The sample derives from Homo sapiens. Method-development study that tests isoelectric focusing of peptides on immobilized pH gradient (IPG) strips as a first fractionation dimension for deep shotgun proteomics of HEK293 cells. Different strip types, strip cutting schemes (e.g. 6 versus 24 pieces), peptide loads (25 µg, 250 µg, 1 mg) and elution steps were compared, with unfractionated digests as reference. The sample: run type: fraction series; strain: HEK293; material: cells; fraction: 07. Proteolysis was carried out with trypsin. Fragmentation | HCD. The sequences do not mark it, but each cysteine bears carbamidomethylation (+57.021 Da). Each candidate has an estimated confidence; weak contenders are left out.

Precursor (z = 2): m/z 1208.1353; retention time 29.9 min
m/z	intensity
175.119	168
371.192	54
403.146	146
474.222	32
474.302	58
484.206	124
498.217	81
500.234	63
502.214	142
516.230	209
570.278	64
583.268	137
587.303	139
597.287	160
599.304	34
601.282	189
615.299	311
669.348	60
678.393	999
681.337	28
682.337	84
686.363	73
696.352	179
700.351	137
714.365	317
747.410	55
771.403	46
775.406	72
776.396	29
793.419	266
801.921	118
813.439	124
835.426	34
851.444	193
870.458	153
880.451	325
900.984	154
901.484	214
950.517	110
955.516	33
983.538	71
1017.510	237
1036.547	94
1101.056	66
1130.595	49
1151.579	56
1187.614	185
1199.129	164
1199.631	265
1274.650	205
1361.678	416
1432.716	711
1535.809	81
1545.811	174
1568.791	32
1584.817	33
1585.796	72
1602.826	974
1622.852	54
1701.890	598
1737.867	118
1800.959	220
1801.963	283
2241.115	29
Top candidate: ITEGDVVVGIASSGLHSN[+0.9840]GFSLVR (high)
PTMs: deamidation on N18
Elemental formula: C105H171N29O36
Intensity explained: 88%
From protein: Trifunctional purine biosynthetic protein adenosine-3 (GART, P22102)
Species: Homo sapiens
Observed mass: 2414.256 Da
Identified fragments: 175.119 y1 | 474.302 y4 | 678.393 y6 | 793.419 y7 | 880.451 y8 | 1017.510 y9 | 1130.595 y10 | 1187.614 y11 | 1274.650 y12 | 1361.678 y13 | 681.337 y13^2+ | 1432.716 y14 | 1545.811 y15 | 1602.826 y16 | 801.921 y16^2+ | 1701.890 y17 | 851.444 y17^2+ | 1800.959 y18 | 900.984 y18^2+ | 950.517 y19^2+ | 1036.547 y21^2+ | 1101.056 y22^2+ | 1151.579 y23^2+ | 516.230 b5 | 615.299 b6 | 714.365 b7 | 813.439 b8 | 870.458 b9 | 983.538 b10 | 1535.809 b16 | 1622.852 b17 | 1737.867 b18 | 2241.115 b23 | 775.406 y7-H2O | 776.396 y7-NH3 | 1584.817 y16-H2O | 1585.796 y16-NH3 | 498.217 b5-H2O | 597.287 b6-H2O | 696.352 b7-H2O | 587.303 a6 | 1199.129 precursor-H2O^2+ | 371.192 internal GDVV | 403.146 internal TEGD | 901.484 y18^2+ isotope | 1199.631 precursor-H2O^2+ isotope | 1801.963 y18 isotope